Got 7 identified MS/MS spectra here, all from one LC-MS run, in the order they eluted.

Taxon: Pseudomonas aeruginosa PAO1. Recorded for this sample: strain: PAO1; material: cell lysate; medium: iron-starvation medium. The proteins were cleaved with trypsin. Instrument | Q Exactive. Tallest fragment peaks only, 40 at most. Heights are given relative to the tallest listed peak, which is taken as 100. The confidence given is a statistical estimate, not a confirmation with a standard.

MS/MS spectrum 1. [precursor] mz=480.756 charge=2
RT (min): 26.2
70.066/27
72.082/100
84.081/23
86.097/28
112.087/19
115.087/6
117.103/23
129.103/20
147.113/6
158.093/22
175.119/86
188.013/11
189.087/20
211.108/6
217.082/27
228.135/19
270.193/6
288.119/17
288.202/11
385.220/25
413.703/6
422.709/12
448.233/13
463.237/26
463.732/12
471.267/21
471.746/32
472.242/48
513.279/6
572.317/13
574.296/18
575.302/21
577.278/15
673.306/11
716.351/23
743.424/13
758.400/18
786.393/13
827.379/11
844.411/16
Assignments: 175.119 y1; 288.202 y2; 448.233 y3; 577.278 y4; 228.135 b2; 513.279 b4; 673.306 b5; 786.393 b6; 158.093 y1-NH3; 270.193 y2-H2O; 716.351 y5-NH3; 844.411 y6-NH3; 422.709 y6-NH3^2; 211.108 b2-NH3; 758.400 a6; 471.746 precursor-H2O^2; 472.242 precursor-NH3^2; 72.082 V immonium; 86.097 L/I immonium; 112.087 R-NH3 immonium
Best hit: VQREC[+57.0215]LR (prob. 99%)
Chemical formula: C38H69N15O12S
Share of listed intensity explained: 59%
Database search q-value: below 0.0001
Protein: L-2,4-diaminobutyrate:2-ketoglutarate 4-aminotransferase, PvdH (pvdH, Q9I168)

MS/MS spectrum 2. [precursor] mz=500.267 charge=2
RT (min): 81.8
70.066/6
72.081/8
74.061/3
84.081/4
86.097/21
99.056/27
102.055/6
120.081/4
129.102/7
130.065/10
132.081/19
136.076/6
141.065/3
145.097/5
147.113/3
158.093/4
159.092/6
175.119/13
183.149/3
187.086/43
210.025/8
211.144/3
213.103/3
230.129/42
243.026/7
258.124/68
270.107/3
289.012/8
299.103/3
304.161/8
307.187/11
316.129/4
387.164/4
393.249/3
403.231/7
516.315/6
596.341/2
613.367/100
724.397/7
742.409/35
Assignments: 175.119 y1; 304.161 y2; 403.231 y3; 516.315 y4; 613.367 y5; 307.187 y5^2; 742.409 y6; 258.124 b2; 387.164 b3; 158.093 y1-NH3; 596.341 y5-NH3; 724.397 y6-H2O; 230.129 a2; 183.149 int PL-CO; 211.144 int PL; 316.129 int WE; 70.066 P immonium; 72.081 V immonium; 86.097 L/I immonium; 102.055 E immonium; 159.092 W immonium
Best hit: AWEPLVER (prob. 99%)
Chemical formula: C46H70N12O13
Share of listed intensity explained: 69%
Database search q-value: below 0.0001
Protein: Probable hemin degrading factor (PA4709, Q9HV89)

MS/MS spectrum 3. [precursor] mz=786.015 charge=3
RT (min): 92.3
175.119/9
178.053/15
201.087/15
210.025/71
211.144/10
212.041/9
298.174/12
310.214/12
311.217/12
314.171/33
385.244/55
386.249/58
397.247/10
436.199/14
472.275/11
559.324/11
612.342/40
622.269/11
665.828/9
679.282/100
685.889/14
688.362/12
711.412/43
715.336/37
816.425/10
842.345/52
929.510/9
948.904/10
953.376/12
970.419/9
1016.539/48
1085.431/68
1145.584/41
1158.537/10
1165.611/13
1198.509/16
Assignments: 175.119 y1; 436.199 y3; 622.269 y5; 679.282 y6; 842.345 y7; 970.419 y8; 1085.431 y9; 1198.509 y10; 715.336 b7; 1158.537 b11; 953.376 y8-NH3
Best hit: SKNNGVDPQSMIDQYGADTC[+57.0215]R (prob. 90%)
Chemical formula: C94H150N30O37S2
Share of listed intensity explained: 37%
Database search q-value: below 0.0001
Protein: Leucine--tRNA ligase (leuS, Q9HX33)
Probable second peptide in the scan: EALLESLQEGQQVK, charge 2, m/z 786.42; its peaks: 201.087 b2; 314.171 b3; 688.362 y6; 816.425 y7; 929.510 y8; 1016.539 y9; 1145.584 y10

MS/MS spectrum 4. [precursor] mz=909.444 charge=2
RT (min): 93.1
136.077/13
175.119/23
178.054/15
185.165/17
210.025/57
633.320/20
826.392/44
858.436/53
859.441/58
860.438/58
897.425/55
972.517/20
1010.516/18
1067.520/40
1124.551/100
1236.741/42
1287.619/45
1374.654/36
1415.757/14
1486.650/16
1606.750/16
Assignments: 175.119 y1; 826.392 y7; 897.425 y8; 1010.516 y9; 1067.520 y10; 1124.551 y11; 1287.619 y12; 1374.654 y13; 185.165 a2; 136.077 Y immonium
Best hit: VLSGSSYGGLASGC[+57.0215]IAYR (prob. 90%)
Chemical formula: C78H124N22O26S
Share of listed intensity explained: 51%
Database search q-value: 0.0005
Protein: Esterase (PA2451, Q9I131)

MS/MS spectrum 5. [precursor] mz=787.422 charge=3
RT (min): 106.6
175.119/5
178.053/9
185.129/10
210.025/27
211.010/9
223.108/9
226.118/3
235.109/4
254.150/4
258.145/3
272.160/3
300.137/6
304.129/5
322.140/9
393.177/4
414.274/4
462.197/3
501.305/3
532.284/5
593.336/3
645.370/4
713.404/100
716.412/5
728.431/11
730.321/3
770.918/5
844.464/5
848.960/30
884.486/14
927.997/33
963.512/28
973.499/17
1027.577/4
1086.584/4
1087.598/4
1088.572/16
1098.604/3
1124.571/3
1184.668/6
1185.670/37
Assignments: 175.119 y1; 713.404 y14^2; 770.918 y15^2; 848.960 y17^2; 884.486 y18^2; 927.997 y19^2; 963.512 y20^2; 1088.572 y22^2; 185.129 b2; 272.160 b3; 254.150 b3-H2O; 235.109 int YA; 258.145 int VSA; 304.129 int ASY-H2O; 322.140 int ASY; 393.177 int ASYA
Best hit: IASYASAGVDPAIMGIGPVSATRR (prob. 90%)
Chemical formula: C102H170N30O32S
Share of listed intensity explained: 59%
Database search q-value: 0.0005
Protein: Acetyl-CoA acetyltransferase (atoB, Q9I2A8)
Probable second peptide in the scan: ATADEIEQAIASAQR, charge 2, m/z 787.39; its peaks: 532.284 y5; 645.370 y6; 844.464 y8; 1086.584 y10

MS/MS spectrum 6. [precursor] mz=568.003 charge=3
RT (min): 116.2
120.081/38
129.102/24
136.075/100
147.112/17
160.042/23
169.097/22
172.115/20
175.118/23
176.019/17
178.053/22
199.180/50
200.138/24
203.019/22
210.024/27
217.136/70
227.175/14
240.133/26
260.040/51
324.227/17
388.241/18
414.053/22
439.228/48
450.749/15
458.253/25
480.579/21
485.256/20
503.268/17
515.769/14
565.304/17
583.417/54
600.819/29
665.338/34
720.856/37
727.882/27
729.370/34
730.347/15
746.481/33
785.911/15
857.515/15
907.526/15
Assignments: 147.112 y1; 583.417 y5; 746.481 y6; 227.175 b2; 324.227 b3; 129.102 y1-H2O; 857.515 y7-NH3; 199.180 a2; 240.133 int PAA; 439.228 int PAAAGA; 136.075 Y immonium
Best hit: LIPAAAGAYQYPLLIK (prob. 90%)
Chemical formula: C83H132N18O20
Share of listed intensity explained: 35%
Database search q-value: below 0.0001
Protein: Probable medium-chain acyl-CoA ligase (PA3924, Q9HX89)

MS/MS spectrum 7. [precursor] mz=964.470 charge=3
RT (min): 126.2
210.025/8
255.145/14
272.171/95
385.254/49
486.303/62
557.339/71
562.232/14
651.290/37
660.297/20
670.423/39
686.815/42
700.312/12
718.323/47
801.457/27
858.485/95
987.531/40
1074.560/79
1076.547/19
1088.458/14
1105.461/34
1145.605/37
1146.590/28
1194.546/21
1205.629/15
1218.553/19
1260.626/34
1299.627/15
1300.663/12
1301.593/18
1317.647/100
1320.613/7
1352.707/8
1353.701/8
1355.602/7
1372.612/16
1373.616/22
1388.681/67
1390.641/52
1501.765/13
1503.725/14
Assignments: 272.171 y2; 385.254 y3; 486.303 y4; 557.339 y5; 670.423 y6; 801.457 y7; 858.485 y8; 987.531 y9; 1074.560 y10; 1145.605 y11; 1260.626 y12; 1317.647 y13; 1388.681 y14; 1501.765 y15; 562.232 b5; 718.323 b7; 1105.461 b11; 1218.553 b12; 1390.641 b14; 1503.725 b15; 255.145 y2-NH3; 1299.627 y13-H2O; 700.312 b7-H2O; 1301.593 b13-H2O; 1372.612 b14-H2O; 1373.616 b14-H2O+i
Best hit: FMGPEGVGNSEITAIAGDASEGMLATLPR (prob. 99%)
Chemical formula: C123H199N33O43S2
Share of listed intensity explained: 81%
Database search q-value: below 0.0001
Protein: Leucine-, isoleucine-, valine-, threonine-, and alanine-binding protein (braC, P21175)